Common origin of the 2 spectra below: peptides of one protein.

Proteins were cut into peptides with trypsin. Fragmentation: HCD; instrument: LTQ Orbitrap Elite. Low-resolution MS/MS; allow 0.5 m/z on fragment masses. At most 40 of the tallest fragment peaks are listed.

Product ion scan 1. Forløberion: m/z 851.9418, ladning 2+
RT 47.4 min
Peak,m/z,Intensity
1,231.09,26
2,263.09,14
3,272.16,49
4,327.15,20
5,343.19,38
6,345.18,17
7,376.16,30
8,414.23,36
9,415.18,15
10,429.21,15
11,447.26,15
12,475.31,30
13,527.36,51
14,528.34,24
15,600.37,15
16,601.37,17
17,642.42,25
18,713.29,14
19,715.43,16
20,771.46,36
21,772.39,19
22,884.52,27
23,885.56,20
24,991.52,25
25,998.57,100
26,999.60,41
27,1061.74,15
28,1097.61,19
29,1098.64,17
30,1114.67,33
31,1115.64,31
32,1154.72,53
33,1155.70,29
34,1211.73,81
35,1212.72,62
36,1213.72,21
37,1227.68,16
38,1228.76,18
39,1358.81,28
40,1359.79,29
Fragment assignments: 272.16 (y2) | 343.19 (y3) | 414.23 (y4) | 527.36 (y5) | 642.42 (y6) | 771.46 (y7) | 884.52 (y8) | 998.57 (y9) | 1097.61 (y10) | 1154.72 (y11) | 1211.73 (y12) | 1358.81 (y13) | 345.18 (b4) | 327.15 (b4-H2O) | 528.34 (y5 13C) | 772.39 (y7 13C) | 885.56 (y8 13C) | 999.60 (y9 13C) | 1155.70 (y11 13C) | 1212.72 (y12 13C) | 1359.79 (y13 13C)
Matches:
#1 LSGSFGGVNLEDIAAPR [very strong]

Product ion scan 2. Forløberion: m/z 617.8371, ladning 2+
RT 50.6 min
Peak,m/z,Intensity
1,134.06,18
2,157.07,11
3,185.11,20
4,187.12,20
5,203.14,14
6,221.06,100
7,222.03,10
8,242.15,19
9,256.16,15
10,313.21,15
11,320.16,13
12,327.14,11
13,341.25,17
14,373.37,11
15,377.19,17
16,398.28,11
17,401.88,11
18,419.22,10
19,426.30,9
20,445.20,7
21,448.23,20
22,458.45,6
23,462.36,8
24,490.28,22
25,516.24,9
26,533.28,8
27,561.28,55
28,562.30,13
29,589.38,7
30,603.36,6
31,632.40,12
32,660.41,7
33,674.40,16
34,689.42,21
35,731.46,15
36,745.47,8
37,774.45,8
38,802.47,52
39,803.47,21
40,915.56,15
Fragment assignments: 134.06 (y1) | 221.06 (y2) | 320.16 (y3) | 561.28 (y6) | 185.11 (b2) | 256.16 (b3) | 327.14 (b4) | 802.47 (b9) | 915.56 (b10) | 203.14 (y2-H2O) | 157.07 (a2) | 462.36 (a5) | 533.28 (a6) | 774.45 (a9) | 490.28 (y5 or b5) | 674.40 (y7 or b7) | 745.47 (b8 or y8) | 562.30 (y6 13C) | 803.47 (b9 13C)
Matches:
#1 IAAAYAIAGLVSD [very strong]

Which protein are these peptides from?
Malic protein NAD-binding (Ccel_0138, B8I4H2, Ruminiclostridium cellulolyticum).

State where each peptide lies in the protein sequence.
LSGSFGGVNLEDIAAPR (124-140), IAAAYAIAGLVSD (342-354).

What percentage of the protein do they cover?
Coverage: 30 of 391 residues, 8%.